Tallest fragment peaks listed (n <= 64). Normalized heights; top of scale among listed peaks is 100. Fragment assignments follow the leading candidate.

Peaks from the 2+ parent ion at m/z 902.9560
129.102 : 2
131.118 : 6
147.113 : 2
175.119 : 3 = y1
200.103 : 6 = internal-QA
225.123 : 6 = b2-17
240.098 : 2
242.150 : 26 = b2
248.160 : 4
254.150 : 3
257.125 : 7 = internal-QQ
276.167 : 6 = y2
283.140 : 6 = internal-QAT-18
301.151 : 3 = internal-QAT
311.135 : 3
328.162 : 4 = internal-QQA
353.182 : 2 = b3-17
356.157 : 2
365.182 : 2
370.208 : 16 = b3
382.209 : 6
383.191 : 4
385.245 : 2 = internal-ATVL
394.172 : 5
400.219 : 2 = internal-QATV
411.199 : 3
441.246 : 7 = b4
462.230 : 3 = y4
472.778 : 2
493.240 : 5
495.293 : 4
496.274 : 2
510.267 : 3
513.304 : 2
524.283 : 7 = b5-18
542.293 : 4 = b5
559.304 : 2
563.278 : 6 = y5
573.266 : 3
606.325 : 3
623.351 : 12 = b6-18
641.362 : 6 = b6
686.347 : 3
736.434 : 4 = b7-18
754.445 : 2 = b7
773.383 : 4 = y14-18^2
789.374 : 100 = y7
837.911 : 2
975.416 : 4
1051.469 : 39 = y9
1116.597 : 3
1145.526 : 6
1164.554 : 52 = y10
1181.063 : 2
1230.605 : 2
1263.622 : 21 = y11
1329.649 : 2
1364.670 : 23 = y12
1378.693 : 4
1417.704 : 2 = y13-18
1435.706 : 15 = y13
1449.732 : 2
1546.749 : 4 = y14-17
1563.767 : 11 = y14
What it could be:
* IQQATVLFDPETGETR - almost certain
PTMs: none; Molecular formula: C78H125N21O28; Calculated monoisotopic mass: 1803.9003 Da; Error: -1.6 ppm; Bonds covered: 11 of 15; Protein: Aspartyl/glutamyl-tRNA(Asn/Gln) amidotransferase subunit B (gatB, Q0KFG1); Species: Cupriavidus necator; Measured neutral mass: 1803.897 Da; Order not fixed by the main ion series: I1-Q2, F8-D9, P10-E11, G13-E14

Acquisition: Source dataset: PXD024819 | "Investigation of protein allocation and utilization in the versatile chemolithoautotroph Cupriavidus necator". Species of origin: Cupriavidus necator H16. Experimental condition: strain: H16 (DSM 428); genome: GCA_000009285.2; material: whole cells; setting: chemostat steady state; medium: minimal medium, ammonium limitation (fructose carbon source); dilution rate: 0.25 per hour. Proteolysis: trypsin. Data were collected with HCD fragmentation on Q Exactive HF.